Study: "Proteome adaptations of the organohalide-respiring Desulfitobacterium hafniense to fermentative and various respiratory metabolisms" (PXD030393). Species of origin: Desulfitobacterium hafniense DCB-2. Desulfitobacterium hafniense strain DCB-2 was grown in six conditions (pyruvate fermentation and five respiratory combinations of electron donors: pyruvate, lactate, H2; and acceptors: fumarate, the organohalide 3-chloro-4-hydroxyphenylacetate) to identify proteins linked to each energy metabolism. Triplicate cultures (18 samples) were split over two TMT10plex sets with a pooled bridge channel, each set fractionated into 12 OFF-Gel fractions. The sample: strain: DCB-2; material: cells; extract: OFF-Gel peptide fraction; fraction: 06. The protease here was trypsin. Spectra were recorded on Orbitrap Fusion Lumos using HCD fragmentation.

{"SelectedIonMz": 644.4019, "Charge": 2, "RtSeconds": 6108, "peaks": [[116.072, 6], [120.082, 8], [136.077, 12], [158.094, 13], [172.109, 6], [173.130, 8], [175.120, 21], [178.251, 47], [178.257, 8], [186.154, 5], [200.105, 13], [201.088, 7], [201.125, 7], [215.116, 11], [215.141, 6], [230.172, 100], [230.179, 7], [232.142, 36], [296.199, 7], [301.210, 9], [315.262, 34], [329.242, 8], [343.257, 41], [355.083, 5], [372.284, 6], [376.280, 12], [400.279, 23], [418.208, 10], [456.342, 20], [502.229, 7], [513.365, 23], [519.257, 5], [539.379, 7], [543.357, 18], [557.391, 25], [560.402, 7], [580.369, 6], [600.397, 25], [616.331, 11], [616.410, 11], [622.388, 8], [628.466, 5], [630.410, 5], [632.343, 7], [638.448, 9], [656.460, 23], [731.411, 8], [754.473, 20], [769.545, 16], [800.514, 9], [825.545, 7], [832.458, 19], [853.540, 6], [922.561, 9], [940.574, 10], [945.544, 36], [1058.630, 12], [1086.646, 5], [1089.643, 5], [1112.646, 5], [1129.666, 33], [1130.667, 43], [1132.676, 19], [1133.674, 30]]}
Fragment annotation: 175.120 -> y1 +R, 232.142 -> y2 +G, 418.208 -> y4 +GE, 519.257 -> y5 +T, 632.343 -> y6 +L, 731.411 -> y7 +V, 832.458 -> y8 +T, 945.544 -> y9 +L, 343.257 -> b1 +[TMT6plex]-I, 456.342 -> b2 +L, 557.391 -> b3 +T, 656.460 -> b4 +V, 769.545 -> b5 +L, 158.094 -> y1-17, 215.116 -> y2-17, 502.229 -> y5-17, 539.379 -> b3-18, 638.448 -> b4-18, 315.262 -> a1, 628.466 -> a4, 230.172 -> tag ion
Putative peptide: [TMT6plex]-ILTVLTGEGR
Reliability: secure, 99%
Calculated monoisotopic mass: 1286.7761 Da
Precursor mass error: +10.2 ppm
Explained intensity: 46%
Bond coverage: 8 of 9
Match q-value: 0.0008
From protein: Deoxyguanosinetriphosphate triphosphohydrolase (Dhaf_4219, B8FTY4)
Protein positions: 139-148
Organism: Desulfitobacterium hafniense
Neutral mass: 1286.789 Da